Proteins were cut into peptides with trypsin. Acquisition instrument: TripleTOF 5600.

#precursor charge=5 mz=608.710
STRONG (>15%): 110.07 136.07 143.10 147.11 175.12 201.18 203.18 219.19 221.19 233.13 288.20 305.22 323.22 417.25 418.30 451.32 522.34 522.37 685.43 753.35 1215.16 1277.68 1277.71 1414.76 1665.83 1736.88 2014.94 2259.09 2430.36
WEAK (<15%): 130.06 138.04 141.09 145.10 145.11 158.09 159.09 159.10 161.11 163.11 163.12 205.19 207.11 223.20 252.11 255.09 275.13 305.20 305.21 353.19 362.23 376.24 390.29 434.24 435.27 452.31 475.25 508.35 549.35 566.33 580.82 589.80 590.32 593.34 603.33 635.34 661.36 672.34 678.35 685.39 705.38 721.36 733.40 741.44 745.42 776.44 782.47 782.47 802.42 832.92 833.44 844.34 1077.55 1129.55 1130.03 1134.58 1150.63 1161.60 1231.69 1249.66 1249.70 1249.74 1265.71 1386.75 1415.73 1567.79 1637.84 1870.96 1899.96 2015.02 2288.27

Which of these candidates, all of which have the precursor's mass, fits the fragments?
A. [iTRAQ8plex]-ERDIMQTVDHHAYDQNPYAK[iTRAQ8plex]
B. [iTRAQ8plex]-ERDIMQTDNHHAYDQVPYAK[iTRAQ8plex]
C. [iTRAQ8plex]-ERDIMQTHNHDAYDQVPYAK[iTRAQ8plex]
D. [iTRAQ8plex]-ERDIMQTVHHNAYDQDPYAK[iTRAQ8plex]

The answer is D, [iTRAQ8plex]-ERDIMQTVHHNAYDQDPYAK[iTRAQ8plex]. Matching the b and y ions to the spectrum gives 11 for A, 10 for B, 10 for C and 18 for D.

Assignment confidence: very strong
Fragment matches:
  451.32 y1
  522.37 y2
  685.43 y3
  782.47 y4
  705.38 b3
  353.19 b3++
  1077.55 b6
  589.80 b7++
  1277.68 b8
  1414.76 b9
  1665.83 b11
  833.44 b11++
  1736.88 b12
  1899.96 b13
  2014.94 b14
  672.34 b14+++
  1129.55 b16++
  753.35 b16+++
  1161.60 b7-NH3
  580.82 b7-H2O++
  1386.75 a9
  1637.84 a11
  110.07 H immonium
  136.07 Y immonium
  305.21 tag ion